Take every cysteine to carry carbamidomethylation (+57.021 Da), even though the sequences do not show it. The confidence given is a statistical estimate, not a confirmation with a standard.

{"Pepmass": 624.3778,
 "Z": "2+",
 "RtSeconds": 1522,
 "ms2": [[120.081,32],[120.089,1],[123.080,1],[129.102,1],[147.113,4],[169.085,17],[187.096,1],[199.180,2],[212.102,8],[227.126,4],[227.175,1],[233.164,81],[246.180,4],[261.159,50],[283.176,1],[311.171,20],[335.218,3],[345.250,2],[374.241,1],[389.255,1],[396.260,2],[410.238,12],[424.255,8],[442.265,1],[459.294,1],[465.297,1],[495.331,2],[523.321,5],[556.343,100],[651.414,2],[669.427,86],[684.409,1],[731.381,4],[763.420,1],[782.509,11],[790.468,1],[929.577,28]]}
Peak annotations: 147.11 [y1]; 246.18 [y2]; 345.25 [y3]; 459.29 [y4]; 556.34 [y5]; 669.43 [y6]; 335.22 [y6(2+)]; 782.51 [y7]; 929.58 [y8]; 465.30 [y8(2+)]; 129.10 [y1-H2O]; 442.27 [y4-NH3]; 199.18 [II-CO internal]; 212.10 [PN internal]; 227.18 [II internal]; 233.16 [FI-CO internal]; 261.16 [FI internal]; 311.17 [PNV internal]; 374.24 [FII internal]; 389.26 [KFI internal]; 410.24 [PNVV internal]; 424.26 [IPNV internal]; 120.08 [F immonium]
Proposed peptide: [+43.0058]-FKFIIPNVVK
Posterior probability: 95%
PTMs: carbamylation on the N-terminus
Error: -2.2 ppm
Matched intensity: 91%
Bonds covered: 8 of 9
Protein match: L-lactate dehydrogenase A chain (LDHA, P00338)
Protein positions: 117-126
Taxon: Homo sapiens

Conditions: Species sampled: Homo sapiens. Recorded for this sample: run type: fraction series; strain: HEK293; material: cells; fraction: 22. Ions fragmented via HCD.